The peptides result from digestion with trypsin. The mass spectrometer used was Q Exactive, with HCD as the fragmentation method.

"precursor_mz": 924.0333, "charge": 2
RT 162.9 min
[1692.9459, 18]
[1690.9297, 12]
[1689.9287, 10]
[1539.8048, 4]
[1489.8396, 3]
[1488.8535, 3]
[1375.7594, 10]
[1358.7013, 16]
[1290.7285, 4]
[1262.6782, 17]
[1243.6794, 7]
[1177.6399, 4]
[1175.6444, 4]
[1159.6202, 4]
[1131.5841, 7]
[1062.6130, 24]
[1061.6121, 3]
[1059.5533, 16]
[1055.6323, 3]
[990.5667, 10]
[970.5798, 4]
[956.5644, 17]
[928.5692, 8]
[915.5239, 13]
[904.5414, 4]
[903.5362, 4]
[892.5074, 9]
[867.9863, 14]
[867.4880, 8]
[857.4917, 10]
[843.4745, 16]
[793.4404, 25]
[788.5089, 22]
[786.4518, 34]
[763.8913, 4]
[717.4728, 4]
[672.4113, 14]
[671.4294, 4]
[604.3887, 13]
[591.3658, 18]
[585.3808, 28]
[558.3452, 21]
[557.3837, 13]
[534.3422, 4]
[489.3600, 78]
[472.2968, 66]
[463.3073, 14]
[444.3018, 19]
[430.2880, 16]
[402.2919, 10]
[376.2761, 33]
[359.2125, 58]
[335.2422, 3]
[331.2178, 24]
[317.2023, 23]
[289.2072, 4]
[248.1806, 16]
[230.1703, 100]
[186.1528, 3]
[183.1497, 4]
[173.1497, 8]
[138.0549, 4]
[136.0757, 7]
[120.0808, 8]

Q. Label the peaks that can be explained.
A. 489.36 is y2; 604.39 is y3; 717.47 is y4; 788.51 is y5; 903.54 is y6; 990.57 is y7; 1061.61 is y8; 1175.64 is y9; 1262.68 is y10; 1375.76 is y11; 1488.85 is y12; 359.21 is b1; 472.30 is b2; 585.38 is b3; 672.41 is b4; 786.45 is b5; 857.49 is b6; 1059.55 is b8; 1243.68 is b10; 1358.70 is b11; 331.22 is a1; 444.30 is a2; 557.38 is a3; 915.52 is precursor-NH3^2; 230.17 is whole tag; 904.54 is y6 iso1

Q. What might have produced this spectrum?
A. [TMT6plex]-ELISNASDALDK[TMT6plex]I (prob. 0.99)